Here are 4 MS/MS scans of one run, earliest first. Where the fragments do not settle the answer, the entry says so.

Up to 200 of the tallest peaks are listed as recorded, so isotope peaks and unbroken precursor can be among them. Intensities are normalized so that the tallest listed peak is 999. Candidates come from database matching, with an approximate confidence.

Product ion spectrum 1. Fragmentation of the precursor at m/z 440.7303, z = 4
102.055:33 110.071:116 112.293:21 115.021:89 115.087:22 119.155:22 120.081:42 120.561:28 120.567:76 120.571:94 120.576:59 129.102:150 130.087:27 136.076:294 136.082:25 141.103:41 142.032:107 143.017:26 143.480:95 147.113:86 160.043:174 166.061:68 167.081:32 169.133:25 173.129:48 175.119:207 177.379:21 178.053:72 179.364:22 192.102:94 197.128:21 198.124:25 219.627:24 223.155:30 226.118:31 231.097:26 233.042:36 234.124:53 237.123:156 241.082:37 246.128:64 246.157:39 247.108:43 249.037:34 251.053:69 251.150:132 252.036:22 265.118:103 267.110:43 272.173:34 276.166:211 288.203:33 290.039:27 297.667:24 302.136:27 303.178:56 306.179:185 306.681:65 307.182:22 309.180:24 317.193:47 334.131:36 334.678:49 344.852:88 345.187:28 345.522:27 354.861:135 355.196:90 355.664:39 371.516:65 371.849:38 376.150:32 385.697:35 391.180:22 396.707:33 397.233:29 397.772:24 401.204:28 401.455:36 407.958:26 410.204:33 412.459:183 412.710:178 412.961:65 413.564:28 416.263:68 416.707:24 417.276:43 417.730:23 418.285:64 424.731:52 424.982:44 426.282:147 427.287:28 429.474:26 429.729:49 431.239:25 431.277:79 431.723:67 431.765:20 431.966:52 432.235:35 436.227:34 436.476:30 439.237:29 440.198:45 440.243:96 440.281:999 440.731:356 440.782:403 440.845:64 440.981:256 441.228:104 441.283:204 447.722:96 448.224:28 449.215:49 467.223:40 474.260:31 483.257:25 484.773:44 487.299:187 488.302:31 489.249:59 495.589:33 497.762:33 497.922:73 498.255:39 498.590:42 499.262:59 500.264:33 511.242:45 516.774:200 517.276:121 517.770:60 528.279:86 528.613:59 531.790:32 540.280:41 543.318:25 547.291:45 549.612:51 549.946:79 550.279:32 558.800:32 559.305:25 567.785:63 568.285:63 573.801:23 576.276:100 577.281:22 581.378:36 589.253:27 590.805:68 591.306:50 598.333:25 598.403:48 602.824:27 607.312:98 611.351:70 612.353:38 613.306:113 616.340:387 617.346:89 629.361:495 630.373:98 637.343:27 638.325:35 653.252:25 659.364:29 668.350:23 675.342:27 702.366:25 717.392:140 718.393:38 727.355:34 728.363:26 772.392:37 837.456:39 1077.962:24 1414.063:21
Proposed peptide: LHESITK(cam)LKDM(ox)DTR (very low, 35%)
Assigned peaks:
* 102.055 = Imm-E
* 110.071 = Imm-H
* 175.119 = y(1)
* 223.155 = a(2)
* 251.150 = b(2)
* 276.166 = y(2)
* 391.180 = y(6) 2+
* 412.459 = y(13) 4+
* 412.710 = y(13) 4+ isotope
* 412.961 = y(13) 4+ 2nd isotope
* 424.731 = b(7)-H2O 2+
* 436.227 = p-H2O 4+
* 436.476 = p-NH3 4+
* 440.731 = p 4+
* 440.981 = p 4+ isotope
* 441.228 = p 4+ 2nd isotope
* 447.722 = y(7) 2+
* 448.224 = y(7) 2+ isotope
* 449.215 = b(4)-H2O
* 467.223 = b(4)
* 495.589 = b(12) 3+
* 540.280 = y(8) 2+
* 549.612 = y(13) 3+
* 549.946 = y(13) 3+ isotope
* 550.279 = y(13) 3+ 2nd isotope
* 590.805 = y(9) 2+
* 591.306 = y(9) 2+ isotope
* 653.252 = y(5)

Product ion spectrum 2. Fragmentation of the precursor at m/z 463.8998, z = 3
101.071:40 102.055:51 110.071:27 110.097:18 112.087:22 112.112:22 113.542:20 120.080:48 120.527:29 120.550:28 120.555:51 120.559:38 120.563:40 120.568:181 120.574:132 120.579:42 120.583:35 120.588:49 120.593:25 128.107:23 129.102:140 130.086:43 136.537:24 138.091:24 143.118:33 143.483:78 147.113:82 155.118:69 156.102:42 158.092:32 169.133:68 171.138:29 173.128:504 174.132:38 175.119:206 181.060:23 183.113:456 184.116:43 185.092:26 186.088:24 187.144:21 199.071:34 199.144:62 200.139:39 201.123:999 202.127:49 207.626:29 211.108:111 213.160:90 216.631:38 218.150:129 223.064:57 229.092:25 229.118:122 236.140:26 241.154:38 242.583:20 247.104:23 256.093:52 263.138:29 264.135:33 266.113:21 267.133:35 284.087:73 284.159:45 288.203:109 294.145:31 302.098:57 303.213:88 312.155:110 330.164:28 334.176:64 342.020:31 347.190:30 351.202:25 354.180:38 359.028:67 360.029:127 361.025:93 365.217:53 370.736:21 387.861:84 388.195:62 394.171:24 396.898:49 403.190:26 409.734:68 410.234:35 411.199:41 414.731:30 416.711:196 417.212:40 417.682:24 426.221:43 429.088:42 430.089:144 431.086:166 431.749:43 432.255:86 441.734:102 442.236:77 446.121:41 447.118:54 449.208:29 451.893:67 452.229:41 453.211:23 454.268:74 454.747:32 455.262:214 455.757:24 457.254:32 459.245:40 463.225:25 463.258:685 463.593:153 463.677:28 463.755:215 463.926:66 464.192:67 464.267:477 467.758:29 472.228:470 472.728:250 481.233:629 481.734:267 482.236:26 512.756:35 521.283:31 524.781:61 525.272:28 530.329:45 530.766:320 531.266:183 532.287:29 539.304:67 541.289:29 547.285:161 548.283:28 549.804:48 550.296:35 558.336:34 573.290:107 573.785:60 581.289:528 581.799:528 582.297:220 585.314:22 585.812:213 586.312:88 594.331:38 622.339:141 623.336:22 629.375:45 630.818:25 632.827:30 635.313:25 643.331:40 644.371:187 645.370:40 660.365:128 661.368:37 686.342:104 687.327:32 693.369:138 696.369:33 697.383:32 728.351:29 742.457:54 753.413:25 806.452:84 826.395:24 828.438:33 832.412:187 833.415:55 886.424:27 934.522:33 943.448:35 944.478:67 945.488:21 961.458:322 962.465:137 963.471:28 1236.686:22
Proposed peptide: EVTVED(cam)LDEKR (fairly high, 90%)
PTMs: carbamidomethylation on D6; Precursor error: -0.6 ppm; From protein: Chromosome condensation protein dpy-27 (dpy-27, P48996)
Assigned peaks:
* 102.055 = a(1)
* 112.087 = Imm-R-NH3
* 158.092 = y(1)-NH3
* 175.119 = y(1)
* 201.123 = a(2)
* 202.127 = a(2) isotope
* 207.626 = y(3)-H2O 2+
* 211.108 = b(2)-H2O
* 216.631 = y(3) 2+
* 229.118 = b(2)
* 284.087 = int ED(cam)-H2O
* 302.098 = int ED(cam)
* 303.213 = y(2)
* 312.155 = b(3)-H2O
* 330.164 = b(3)
* 354.180 = y(8) 3+
* 387.861 = y(9) 3+
* 388.195 = y(9) 3+ isotope
* 416.711 = y(6) 2+
* 417.212 = y(6) 2+ isotope
* 432.255 = y(3)
* 472.228 = y(7)-H2O 2+
* 472.728 = y(7)-H2O 2+ isotope
* 481.233 = y(7) 2+
* 481.734 = y(7) 2+ isotope
* 482.236 = y(7) 2+ 2nd isotope
* 530.766 = y(8) 2+
* 531.266 = y(8) 2+ isotope
* 547.285 = y(4)
* 548.283 = y(4) isotope
* 581.289 = y(9) 2+
* 630.818 = y(10) 2+
* 660.365 = y(5)
* 661.368 = y(5) isotope
* 832.412 = y(6)
* 833.415 = y(6) isotope
* 943.448 = y(7)-H2O
* 961.458 = y(7)
* 962.465 = y(7) isotope
* 963.471 = y(7) 2nd isotope

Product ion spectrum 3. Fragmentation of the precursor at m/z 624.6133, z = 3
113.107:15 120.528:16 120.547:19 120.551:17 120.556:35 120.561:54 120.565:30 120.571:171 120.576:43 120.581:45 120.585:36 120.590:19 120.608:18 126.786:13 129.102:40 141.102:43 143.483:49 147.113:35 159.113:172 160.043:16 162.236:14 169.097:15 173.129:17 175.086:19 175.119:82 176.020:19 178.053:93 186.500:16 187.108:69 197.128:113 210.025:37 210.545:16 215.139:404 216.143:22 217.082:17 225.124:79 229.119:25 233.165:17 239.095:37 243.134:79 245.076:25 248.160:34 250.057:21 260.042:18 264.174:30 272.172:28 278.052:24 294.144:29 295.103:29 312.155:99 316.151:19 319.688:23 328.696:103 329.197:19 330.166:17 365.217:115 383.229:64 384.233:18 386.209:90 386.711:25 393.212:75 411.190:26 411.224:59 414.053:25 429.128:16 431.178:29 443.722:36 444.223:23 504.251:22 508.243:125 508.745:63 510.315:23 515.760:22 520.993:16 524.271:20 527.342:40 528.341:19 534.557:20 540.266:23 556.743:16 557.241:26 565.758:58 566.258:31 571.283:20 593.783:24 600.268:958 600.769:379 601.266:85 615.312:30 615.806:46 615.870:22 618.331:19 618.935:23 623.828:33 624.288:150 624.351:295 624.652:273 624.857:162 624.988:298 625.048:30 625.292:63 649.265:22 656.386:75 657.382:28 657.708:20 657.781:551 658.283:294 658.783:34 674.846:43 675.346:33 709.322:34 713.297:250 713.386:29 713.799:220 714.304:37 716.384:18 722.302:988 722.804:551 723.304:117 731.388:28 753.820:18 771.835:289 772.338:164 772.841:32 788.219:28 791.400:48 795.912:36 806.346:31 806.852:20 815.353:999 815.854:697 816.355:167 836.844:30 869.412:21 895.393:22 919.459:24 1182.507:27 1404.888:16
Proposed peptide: ELSVEDS(-h2o)DEDDEPVRR (medium, 75%) / ELSVEDSD(-h2o)EDDEPVRR (very low, 10%)
These differ only in where the modification sits.
From protein: Chromosome condensation protein dpy-27 (dpy-27, P48996)
Assigned peaks (top candidate):
* 159.113 = int SV-CO
* 169.097 = int SV-H2O
* 175.119 = y(1)
* 187.108 = int SV
* 197.128 = int PV
* 215.139 = a(2)
* 216.143 = a(2) isotope
* 217.082 = int ED-CO
* 225.124 = b(2)-H2O
* 229.119 = int VE
* 243.134 = b(2)
* 245.076 = int ED
* 264.174 = y(4) 2+
* 312.155 = b(3)-H2O
* 316.151 = int SVE
* 319.688 = y(5)-H2O 2+
* 328.696 = y(5) 2+
* 329.197 = y(5) 2+ isotope
* 330.166 = b(3)
* 386.209 = y(6) 2+
* 386.711 = y(6) 2+ isotope
* 411.224 = b(4)-H2O
* 429.128 = int EDS(-h2o)D
* 431.178 = int SVED
* 443.722 = y(7) 2+
* 444.223 = y(7) 2+ isotope
* 508.243 = y(8) 2+
* 508.745 = y(8) 2+ isotope
* 510.315 = y(4)-NH3
* 527.342 = y(4)
* 528.341 = y(4) isotope
* 540.266 = b(5)-H2O
* 557.241 = y(9)-NH3 2+
* 565.758 = y(9) 2+
* 566.258 = y(9) 2+ isotope
* 600.268 = y(10) 2+
* 600.769 = y(10) 2+ isotope
* 601.266 = y(10) 2+ 2nd isotope
* 618.935 = p-NH3 3+
* 649.265 = y(11)-NH3 2+
* 656.386 = y(5)
* 657.781 = y(11) 2+
* 658.283 = y(11) 2+ isotope
* 658.783 = y(11) 2+ 2nd isotope
* 713.297 = y(12)-H2O 2+
* 713.799 = y(12)-H2O 2+ isotope
* 714.304 = y(12)-H2O 2+ 2nd isotope
* 722.302 = y(12) 2+
* 722.804 = y(12) 2+ isotope
* 723.304 = y(12) 2+ 2nd isotope
* 771.835 = y(13) 2+
* 772.338 = y(13) 2+ isotope
* 772.841 = y(13) 2+ 2nd isotope
* 806.346 = y(14)-H2O 2+
* 806.852 = y(14)-H2O 2+ isotope
* 815.353 = y(14) 2+
* 815.854 = y(14) 2+ isotope
* 816.355 = y(14) 2+ 2nd isotope
* 869.412 = y(7)-NH3
* 1182.507 = y(10)-NH3

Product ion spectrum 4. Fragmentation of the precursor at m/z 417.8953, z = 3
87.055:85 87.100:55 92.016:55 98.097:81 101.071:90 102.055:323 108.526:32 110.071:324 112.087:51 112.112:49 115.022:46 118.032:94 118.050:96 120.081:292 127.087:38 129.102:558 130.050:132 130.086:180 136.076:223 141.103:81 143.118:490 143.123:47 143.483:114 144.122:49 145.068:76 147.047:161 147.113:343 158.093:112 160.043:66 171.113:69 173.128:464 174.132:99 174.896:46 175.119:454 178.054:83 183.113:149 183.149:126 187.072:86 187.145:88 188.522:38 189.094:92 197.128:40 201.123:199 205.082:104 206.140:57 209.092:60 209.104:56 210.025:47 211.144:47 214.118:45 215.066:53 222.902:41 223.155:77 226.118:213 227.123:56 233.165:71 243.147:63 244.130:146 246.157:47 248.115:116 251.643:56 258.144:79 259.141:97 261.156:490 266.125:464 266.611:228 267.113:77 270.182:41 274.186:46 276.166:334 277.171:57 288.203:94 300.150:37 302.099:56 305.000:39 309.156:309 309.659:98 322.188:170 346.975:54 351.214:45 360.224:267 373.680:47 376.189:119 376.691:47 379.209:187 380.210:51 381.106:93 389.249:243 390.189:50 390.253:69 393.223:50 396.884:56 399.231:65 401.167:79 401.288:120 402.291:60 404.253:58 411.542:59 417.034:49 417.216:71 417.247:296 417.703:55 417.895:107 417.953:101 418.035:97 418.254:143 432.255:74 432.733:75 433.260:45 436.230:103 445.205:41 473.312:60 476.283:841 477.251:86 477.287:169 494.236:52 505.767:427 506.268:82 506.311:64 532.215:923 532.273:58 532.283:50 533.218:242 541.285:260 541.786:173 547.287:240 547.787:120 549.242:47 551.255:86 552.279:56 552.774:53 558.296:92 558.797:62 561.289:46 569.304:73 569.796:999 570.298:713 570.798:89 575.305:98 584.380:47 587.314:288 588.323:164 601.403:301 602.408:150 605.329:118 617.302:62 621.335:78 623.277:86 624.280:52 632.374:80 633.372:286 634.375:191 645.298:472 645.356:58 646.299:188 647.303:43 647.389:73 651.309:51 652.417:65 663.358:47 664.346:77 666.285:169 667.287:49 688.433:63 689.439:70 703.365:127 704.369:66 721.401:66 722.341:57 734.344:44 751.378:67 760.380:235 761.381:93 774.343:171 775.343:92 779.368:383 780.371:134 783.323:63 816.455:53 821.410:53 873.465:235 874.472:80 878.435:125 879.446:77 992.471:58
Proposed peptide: IGAHIDD(cam)IVNK (low, 60%) / IGAHID(cam)DIVNK (very low, 10%)
These differ only in where the modification sits.
Assigned peaks (top candidate):
* 87.055 = Imm-N
* 110.071 = Imm-H
* 129.102 = y(1)-H2O
* 130.086 = y(1)-NH3
* 143.118 = a(2)
* 144.122 = a(2) isotope
* 147.113 = y(1)
* 171.113 = b(2)
* 243.147 = y(2)-H2O
* 244.130 = y(2)-NH3
* 261.156 = y(2)
* 266.125 = int GAH
* 322.188 = int AHI
* 351.214 = a(4)
* 360.224 = y(3)
* 379.209 = b(4)
* 380.210 = b(4) isotope
* 390.189 = b(7) 2+
* 401.167 = int IDD(cam)
* 417.895 = p 3+
* 473.312 = y(4)
* 505.767 = y(8) 2+
* 506.268 = y(8) 2+ isotope
* 532.283 = y(9)-H2O 2+
* 541.285 = y(9) 2+
* 541.786 = y(9) 2+ isotope
* 569.796 = y(10) 2+
* 570.298 = y(10) 2+ isotope
* 570.798 = y(10) 2+ 2nd isotope
* 645.356 = y(5)
* 751.378 = a(7)
* 760.380 = y(6)
* 761.381 = y(6) isotope
* 779.368 = b(7)
* 780.371 = b(7) isotope
* 873.465 = y(7)
* 874.472 = y(7) isotope

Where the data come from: Taxonomy: Caenorhabditis elegans. Recorded for this sample: treatment: BS3 cross-linking; dose: 0.5 mM BS3; extract: in-gel trypsin digest of cross-linked bands. Proteolysis was carried out with trypsin. The instrument in this experiment was Orbitrap Ascend.